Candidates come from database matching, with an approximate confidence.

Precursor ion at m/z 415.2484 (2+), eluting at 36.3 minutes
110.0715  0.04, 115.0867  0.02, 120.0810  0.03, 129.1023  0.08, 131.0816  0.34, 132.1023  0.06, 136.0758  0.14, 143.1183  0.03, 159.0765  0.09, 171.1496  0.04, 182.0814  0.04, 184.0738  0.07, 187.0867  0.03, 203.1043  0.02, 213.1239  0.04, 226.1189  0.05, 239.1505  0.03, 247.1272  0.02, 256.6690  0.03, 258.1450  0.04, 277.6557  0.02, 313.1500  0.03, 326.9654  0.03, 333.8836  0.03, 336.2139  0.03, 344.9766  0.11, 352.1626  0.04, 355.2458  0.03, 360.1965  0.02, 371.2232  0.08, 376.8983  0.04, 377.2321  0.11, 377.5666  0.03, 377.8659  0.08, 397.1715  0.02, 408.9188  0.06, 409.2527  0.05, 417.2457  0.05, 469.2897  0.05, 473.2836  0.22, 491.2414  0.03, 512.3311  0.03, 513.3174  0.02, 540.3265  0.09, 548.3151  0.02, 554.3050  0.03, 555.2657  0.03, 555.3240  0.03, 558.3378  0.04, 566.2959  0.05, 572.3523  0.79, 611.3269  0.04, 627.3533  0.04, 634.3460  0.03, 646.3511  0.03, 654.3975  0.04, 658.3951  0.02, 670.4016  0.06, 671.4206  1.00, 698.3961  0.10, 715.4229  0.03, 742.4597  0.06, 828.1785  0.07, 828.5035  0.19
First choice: SAVVRNAL 0.99
Modifications: none; Molecular formula: C35H64N12O11; Precursor mass error: +0.6 ppm; Explained intensity: 57%; Cleavages seen: 7 of 7; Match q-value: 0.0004; From protein: Protein LRATD2 (LRATD2, Q96KN1); Residues: 179-186; Residues whose order the peaks leave open: none
Labelled peaks: a2 131.0816, y1 132.1023, b2 159.0765, b3 258.1450, y6^2 336.2139, int. VVR 355.2458, int. VVRN 469.2897, y4 473.2836, b5 513.3174, y5-17 555.3240, y5 572.3523, b6 627.3533, y6-17 654.3975, a7 670.4016, y6 671.4206, b7 698.3961, y7 742.4597

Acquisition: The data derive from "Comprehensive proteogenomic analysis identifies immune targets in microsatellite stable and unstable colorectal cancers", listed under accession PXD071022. The origin of the sample is Homo sapiens. Sample details: material: primary tumor tissue (colon); clinical group: colorectal adenocarcinoma; extract: HLA class I peptides (W6/32 immunoprecipitation). Peptides analyzed as is, no protease digest. Run on Orbitrap Ascend.